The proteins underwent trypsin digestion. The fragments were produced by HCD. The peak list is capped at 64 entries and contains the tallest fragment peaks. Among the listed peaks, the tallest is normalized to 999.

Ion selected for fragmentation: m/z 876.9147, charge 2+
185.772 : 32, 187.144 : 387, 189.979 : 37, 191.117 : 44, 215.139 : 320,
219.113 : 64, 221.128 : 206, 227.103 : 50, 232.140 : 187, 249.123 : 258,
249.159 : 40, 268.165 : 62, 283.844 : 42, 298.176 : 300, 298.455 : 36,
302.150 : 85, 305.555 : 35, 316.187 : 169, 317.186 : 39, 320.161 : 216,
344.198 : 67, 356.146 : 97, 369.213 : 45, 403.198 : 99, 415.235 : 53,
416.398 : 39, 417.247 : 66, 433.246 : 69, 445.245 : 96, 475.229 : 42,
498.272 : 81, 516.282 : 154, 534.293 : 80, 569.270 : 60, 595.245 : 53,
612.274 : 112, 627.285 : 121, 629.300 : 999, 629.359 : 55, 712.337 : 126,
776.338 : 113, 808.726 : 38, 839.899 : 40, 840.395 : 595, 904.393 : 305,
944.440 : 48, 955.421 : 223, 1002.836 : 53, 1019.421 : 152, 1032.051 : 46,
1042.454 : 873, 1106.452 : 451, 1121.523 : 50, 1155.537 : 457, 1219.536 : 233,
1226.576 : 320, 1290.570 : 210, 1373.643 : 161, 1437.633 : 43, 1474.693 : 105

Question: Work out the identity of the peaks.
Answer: y2 = 232.140; y4 = 475.229; y6 = 629.300; y7 = 776.338; y9 = 904.393; y10 = 1019.421; y11 = 1106.452; y12 = 1219.536; y13 = 1290.570; y14 = 1437.633; b2 = 215.139; b3 = 316.187; b5 = 534.293; y6-NH3 = 612.274; y7-CH4SO = 712.337; y9-CH4SO = 840.395; y10-CH4SO = 955.421; y11-CH4SO = 1042.454; y12-CH4SO = 1155.537; y13-CH4SO = 1226.576; y14-CH4SO = 1373.643; y15-CH4SO = 1474.693; b3-H2O = 298.176; b4-H2O = 445.245; b5-H2O = 516.282; b6-H2O = 629.359; a2 = 187.144; int(FA-CO) = 191.117; int(FA) = 219.113; int(TF-CO) = 221.128; int(TF) = 249.123; int(TFA-H2O) = 302.150; int(TFA) = 320.161; int(LTFA) = 433.246

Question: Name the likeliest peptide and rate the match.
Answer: TLTFALSDGAM(ox)PGNEGR (99%)

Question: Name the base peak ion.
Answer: The peak at m/z 629.300 is y6: the last 6 residues (PGNEGR), charge 1+.